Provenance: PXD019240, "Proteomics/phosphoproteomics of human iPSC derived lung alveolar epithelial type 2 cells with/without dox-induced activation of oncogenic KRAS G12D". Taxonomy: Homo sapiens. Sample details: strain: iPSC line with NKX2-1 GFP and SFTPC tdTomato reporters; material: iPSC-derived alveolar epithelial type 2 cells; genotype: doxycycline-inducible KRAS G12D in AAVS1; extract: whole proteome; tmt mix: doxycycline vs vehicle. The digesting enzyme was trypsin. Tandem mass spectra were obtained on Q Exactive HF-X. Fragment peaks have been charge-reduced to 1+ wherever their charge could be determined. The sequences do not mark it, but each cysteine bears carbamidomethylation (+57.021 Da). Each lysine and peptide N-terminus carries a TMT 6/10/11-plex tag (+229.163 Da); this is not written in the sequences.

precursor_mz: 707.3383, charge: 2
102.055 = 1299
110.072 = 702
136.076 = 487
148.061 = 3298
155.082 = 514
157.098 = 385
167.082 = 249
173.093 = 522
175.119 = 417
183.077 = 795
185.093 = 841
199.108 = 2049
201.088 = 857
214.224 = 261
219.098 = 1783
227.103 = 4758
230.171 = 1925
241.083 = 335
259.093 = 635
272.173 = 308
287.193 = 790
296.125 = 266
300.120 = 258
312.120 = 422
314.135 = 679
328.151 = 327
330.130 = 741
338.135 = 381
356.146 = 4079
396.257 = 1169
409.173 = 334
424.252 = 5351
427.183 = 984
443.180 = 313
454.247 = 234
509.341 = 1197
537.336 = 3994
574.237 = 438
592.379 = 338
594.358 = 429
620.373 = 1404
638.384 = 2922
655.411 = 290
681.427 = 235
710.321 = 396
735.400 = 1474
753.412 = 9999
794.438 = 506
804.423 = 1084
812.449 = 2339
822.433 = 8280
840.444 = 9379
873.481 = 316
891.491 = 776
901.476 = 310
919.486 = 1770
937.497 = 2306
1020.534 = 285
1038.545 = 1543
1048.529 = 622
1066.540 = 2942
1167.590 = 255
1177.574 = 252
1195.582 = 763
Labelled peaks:
148.061	y1 +E
219.098	y2 +A
574.237	y5 +PEE
287.193	b1 +G
424.252	b2 +H
537.336	b3 +L
638.384	b4 +T
753.412	b5 +D
840.444	b6 +S
937.497	b7 +P
1066.540	b8 +E
1195.582	b9 +E
201.088	y2-H2O
330.130	y3-H2O
620.373	b4-H2O
735.400	b5-H2O
822.433	b6-H2O
919.486	b7-H2O
1048.529	b8-H2O
1177.574	b9-H2O
396.257	a2
509.341	a3
812.449	a6
1038.545	a8
1167.590	a9
157.098	internal-SP-CO
167.082	internal-SP-H2O
185.093	internal-SP
199.108	internal-PE-CO
227.103	internal-PE
241.083	internal-EE-H2O
259.093	internal-EE
296.125	internal-SPE-H2O
300.120	internal-DSP
314.135	internal-SPE
338.135	internal-PEE-H2O
356.146	internal-PEE
427.183	internal-PEEA
443.180	internal-SPEE
102.055	E immonium
110.072	H immonium
230.171	tag ion
Sequence: GHLTDSPEEAE
Match probability: 0.99
PTMs: only the fixed ones
Formula: C56[13C]4H93N14[15N]O24
Theoretical neutral mass: 1412.6622 Da
Matched intensity: 90%
Bond coverage: 10 of 10
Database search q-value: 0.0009
Species: Homo sapiens
Residues whose order the peaks leave open: none